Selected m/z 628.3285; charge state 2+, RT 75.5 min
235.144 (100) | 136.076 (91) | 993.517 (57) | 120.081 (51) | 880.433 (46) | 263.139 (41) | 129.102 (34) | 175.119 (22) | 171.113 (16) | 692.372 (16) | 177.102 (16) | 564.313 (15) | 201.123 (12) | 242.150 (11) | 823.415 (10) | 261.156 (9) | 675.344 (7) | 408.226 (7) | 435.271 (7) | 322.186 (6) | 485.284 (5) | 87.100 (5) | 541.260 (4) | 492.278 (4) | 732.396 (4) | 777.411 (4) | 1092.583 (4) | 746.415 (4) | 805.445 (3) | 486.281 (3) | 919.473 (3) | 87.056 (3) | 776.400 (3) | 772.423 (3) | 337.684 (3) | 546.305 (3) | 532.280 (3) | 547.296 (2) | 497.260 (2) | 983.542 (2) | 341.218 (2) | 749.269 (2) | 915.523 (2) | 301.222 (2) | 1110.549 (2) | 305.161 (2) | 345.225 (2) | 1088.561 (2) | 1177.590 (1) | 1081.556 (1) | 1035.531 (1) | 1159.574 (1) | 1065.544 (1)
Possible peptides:
* YVLGMQELFR [99%]
Modified residues: none; Molecular formula: C58H90N14O15S; Theoretical neutral mass: 1254.6431 Da; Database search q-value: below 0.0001; Precursor neutral mass: 1254.642 Da; Order not shown by the fragments: none
Peak identities:
- 175.119: y1+
- 322.186: y2+
- 435.271: y3+
- 564.313: y4+
- 692.372: y5+
- 823.415: y6+
- 880.433: y7+
- 993.517: y8+
- 497.260: y8++
- 1092.583: y9+
- 263.139: b2+
- 305.161: y2-NH3+
- 546.305: y4-H2O+
- 675.344: y5-NH3+
- 337.684: y5-H2O++
- 235.144: a2+
- 171.113: int(LG)
- 120.081: imm. F
- 136.076: imm. Y

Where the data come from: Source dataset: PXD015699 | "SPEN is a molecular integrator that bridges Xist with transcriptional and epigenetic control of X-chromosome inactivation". Sampled organism(s): Mus musculus. Experimental condition: material: nuclear extract; extract: GFP-trap immunoprecipitate. The peptides come from proteins digested with trypsin. MS instrument: Q Exactive HF-X | fragmentation: HCD.